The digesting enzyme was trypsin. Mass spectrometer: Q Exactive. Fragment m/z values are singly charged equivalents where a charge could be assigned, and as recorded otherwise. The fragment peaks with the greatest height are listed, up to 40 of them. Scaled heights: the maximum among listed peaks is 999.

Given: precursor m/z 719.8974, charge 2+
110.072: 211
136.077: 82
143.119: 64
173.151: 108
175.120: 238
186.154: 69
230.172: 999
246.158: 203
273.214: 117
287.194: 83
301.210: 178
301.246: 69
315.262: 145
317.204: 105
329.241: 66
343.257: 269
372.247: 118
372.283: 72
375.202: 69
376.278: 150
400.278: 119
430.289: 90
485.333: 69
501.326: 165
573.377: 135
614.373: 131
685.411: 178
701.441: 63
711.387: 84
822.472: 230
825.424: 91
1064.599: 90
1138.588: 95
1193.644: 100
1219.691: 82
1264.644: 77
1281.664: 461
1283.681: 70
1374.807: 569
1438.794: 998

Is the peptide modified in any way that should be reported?
Yes. To report: a TMT 6/10/11-plex tag on the N-terminus.

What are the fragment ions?
175.120 [y1]; 246.158 [y2]; 375.202 [y3]; 825.424 [y7]; 1138.588 [y10]; 301.210 [b1]; 372.247 [b2]; 485.333 [b3]; 614.373 [b4]; 685.411 [b5]; 822.472 [b6]; 1064.599 [b8]; 1193.644 [b9]; 273.214 [a1]; 711.387 [prec-NH3++]; 1438.794 [prec]; 110.072 [immonium H]; 230.172 [tag ion]

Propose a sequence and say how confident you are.
[TMT6plex]-AALEAHLEEAR (99%)

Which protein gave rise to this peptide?
H-NS histone family protein (PHG180, Q7WXF4), residues 12 to 22.

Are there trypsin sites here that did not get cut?
No.

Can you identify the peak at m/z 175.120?
The peak at m/z 175.120 comes from y1, that is, the last residue (R), charge 1+.